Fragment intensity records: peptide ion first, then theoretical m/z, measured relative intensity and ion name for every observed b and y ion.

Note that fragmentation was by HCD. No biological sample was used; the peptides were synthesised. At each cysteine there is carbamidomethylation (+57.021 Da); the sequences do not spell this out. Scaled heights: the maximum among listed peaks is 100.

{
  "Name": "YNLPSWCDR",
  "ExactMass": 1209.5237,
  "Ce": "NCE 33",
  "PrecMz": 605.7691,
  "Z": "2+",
  "Mz": [1047.468, 933.425, 820.341, 723.288, 636.256, 575.282, 467.216, 450.177, 410.674, 391.198, 290.146, 278.114, 175.119],
  "intensity": [5, 14, 100, 18, 6, 1, 2, 4, 14, 3, 1, 62, 11],
  "ann": ["y8", "y7", "y6", "y5", "y4", "b5", "y7(2+)", "y3", "y6(2+)", "b3", "y2", "b2", "y1"]
}

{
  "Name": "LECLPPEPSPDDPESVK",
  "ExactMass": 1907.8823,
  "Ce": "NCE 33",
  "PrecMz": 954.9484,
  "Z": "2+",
  "Mz": [1393.648, 1296.595, 1070.500, 886.415, 697.328, 674.336, 559.309, 403.165, 333.213, 243.134, 147.113],
  "intensity": [100, 24, 39, 15, 79, 13, 91, 70, 13, 38, 13],
  "ann": ["y13", "y12", "y10", "y8", "y13(2+)", "y6", "y5", "b3", "y3", "b2", "y1"]
}

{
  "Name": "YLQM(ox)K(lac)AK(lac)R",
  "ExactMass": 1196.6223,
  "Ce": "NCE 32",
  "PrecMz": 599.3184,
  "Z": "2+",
  "Mz": [1034.566, 1023.518, 921.482, 823.402, 793.424, 752.365, 646.388, 552.249, 517.787, 461.245, 446.272, 412.205, 405.213, 397.215, 375.235, 323.698, 277.155, 175.119],
  "intensity": [16, 1, 100, 4, 94, 1, 95, 10, 30, 37, 94, 15, 30, 19, 51, 13, 46, 97],
  "ann": ["y7", "b7", "y6", "b6", "y5", "b5", "y4", "b4", "y7(2+)", "y6(2+)", "y3", "b6(2+)", "b3", "y5(2+)", "y2", "y4(2+)", "b2", "y1"]
}

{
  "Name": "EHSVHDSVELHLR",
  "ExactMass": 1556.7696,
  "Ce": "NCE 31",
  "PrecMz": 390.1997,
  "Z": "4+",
  "Mz": [1020.438, 968.516, 891.396, 853.489, 792.327, 766.457, 705.295, 667.389, 646.341, 590.268, 567.265, 553.291, 538.346, 510.723, 484.762, 476.916, 461.893, 453.209, 446.201, 431.230, 427.248, 425.262, 424.199, 402.219, 396.667, 383.732, 369.196, 354.141, 353.151, 334.198, 295.638, 288.203, 269.677, 267.109, 213.135, 175.119],
  "intensity": [4, 3, 1, 5, 1, 11, 1, 39, 4, 1, 4, 24, 37, 9, 31, 6, 9, 3, 7, 49, 30, 84, 8, 6, 6, 8, 49, 4, 2, 3, 9, 100, 64, 16, 91, 39],
  "ann": ["b9", "y8", "b8", "y7", "b7", "y6", "b6", "y5", "y11(2+)", "b5", "b10(2+)", "y9(2+)", "y4", "b9(2+)", "y8(2+)", "y12(3+)", "b12(3+)", "b4", "b8(2+)", "y11(3+)", "y7(2+)", "y3", "b11(3+)", "y10(3+)", "b7(2+)", "y6(2+)", "y9(3+)", "b3", "b6(2+)", "y5(2+)", "b5(2+)", "y2", "y4(2+)", "b2", "y3(2+)", "y1"]
}

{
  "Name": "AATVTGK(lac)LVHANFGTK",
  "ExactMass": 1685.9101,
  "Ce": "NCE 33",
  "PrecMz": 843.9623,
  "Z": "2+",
  "Mz": [1544.843, 1443.795, 1344.727, 1243.679, 1235.674, 1186.658, 1121.631, 1050.594, 986.542, 873.458, 774.389, 772.925, 722.401, 701.383, 672.867, 637.330, 622.343, 566.293, 452.250, 444.245, 343.198, 305.182, 248.160, 244.129, 147.113, 143.081],
  "intensity": [6, 14, 100, 69, 4, 12, 5, 11, 54, 56, 84, 12, 15, 8, 32, 45, 13, 32, 16, 9, 6, 24, 7, 65, 12, 15],
  "ann": ["y14", "y13", "y12", "y11", "b12", "y10", "b11", "b10", "y9", "y8", "y7", "y14(2+)", "y13(2+)", "b7", "y12(2+)", "y6", "y11(2+)", "y5", "y4", "b5", "b4", "y3", "y2", "b3", "y1", "b2"]
}

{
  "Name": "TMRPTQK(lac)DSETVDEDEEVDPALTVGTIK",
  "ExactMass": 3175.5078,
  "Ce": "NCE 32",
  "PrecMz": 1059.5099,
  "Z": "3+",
  "Mz": [1730.833, 1561.716, 1446.689, 1347.621, 1295.616, 1246.573, 1242.694, 1117.531, 1113.651, 1081.973, 1032.439, 1014.583, 915.472, 903.397, 899.556, 845.883, 808.407, 781.362, 731.466, 715.356, 674.314, 623.790, 618.382, 517.334, 458.239, 450.282, 418.266, 361.245, 358.181, 260.197, 147.113],
  "intensity": [4, 24, 41, 5, 8, 4, 17, 17, 66, 13, 34, 93, 12, 9, 100, 6, 5, 45, 4, 42, 47, 9, 31, 5, 12, 10, 43, 5, 12, 8, 21],
  "ann": ["y16", "b13", "b12", "b11", "y23(2+)", "b10", "y12", "b9", "y11", "b18(2+)", "b17(2+)", "y10", "b7", "b15(2+)", "y9", "b14(2+)", "y15(2+)", "b13(2+)", "y7", "b6", "b11(2+)", "b10(2+)", "y6", "y5", "b7(2+)", "y9(2+)", "y4", "y3", "b6(2+)", "y2", "y1"]
}